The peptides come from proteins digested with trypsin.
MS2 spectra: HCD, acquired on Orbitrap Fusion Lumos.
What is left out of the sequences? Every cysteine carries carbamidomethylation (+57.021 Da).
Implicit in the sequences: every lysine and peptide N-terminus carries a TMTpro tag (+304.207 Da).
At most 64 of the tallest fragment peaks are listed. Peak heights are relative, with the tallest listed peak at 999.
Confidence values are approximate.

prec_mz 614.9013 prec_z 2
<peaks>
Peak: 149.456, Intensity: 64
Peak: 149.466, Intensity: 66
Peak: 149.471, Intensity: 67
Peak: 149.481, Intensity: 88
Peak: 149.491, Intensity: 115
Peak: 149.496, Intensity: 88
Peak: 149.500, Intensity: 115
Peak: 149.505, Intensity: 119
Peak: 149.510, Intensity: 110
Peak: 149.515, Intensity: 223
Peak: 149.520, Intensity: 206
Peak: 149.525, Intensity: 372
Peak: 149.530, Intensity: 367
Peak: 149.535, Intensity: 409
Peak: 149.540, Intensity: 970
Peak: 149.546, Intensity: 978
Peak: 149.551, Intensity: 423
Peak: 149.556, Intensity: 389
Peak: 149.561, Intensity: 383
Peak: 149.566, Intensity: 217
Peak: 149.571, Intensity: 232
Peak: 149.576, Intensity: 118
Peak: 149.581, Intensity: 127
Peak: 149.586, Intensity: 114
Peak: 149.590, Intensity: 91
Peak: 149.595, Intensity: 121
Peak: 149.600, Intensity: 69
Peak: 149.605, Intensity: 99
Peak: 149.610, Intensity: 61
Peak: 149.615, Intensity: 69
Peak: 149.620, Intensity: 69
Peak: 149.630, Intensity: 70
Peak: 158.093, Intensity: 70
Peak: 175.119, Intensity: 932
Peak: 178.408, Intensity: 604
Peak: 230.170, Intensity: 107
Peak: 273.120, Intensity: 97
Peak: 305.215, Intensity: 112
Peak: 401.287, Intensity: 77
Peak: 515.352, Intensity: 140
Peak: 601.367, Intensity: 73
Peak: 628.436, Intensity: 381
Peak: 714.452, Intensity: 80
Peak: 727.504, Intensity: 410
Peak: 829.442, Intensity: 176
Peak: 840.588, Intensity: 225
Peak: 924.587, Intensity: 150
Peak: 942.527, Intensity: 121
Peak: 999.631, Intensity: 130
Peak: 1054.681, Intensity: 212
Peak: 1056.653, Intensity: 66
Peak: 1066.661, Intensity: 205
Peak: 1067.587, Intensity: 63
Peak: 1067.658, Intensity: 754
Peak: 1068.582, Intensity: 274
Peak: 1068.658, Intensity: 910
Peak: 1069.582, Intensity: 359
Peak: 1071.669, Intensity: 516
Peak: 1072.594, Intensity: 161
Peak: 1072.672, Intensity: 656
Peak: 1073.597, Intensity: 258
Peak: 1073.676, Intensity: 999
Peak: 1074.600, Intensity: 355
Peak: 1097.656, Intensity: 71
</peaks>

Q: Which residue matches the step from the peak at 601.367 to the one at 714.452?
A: The residue mass of leucine or isoleucine (L/I) is 113.084, which matches the gap of 113.085.

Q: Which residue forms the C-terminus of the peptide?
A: That is arginine (R).

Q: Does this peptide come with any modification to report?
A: No.

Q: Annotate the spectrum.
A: 175.119 = y1+ +R; 601.367 = y5+; 714.452 = y6+ +L; 515.352 = b2+ +PL; 628.436 = b3+ +L; 727.504 = b4+ +V; 840.588 = b5+ +L; 1054.681 = b7+ +VD; 158.093 = y1-NH3+; 273.120 = y2-NH3+; 305.215 = tag ion

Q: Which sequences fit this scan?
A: PLLVLVDR
Estimated confidence: 98%

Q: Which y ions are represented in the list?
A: y1, y5 and y6.

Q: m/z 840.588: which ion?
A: m/z 840.588 is assigned as b5+, that is, the first 5 residues (PLLVL), charge 1+.

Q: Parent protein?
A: Sec1 family domain-containing protein 1 (SCFD1, Q8WVM8), residues 256 to 263.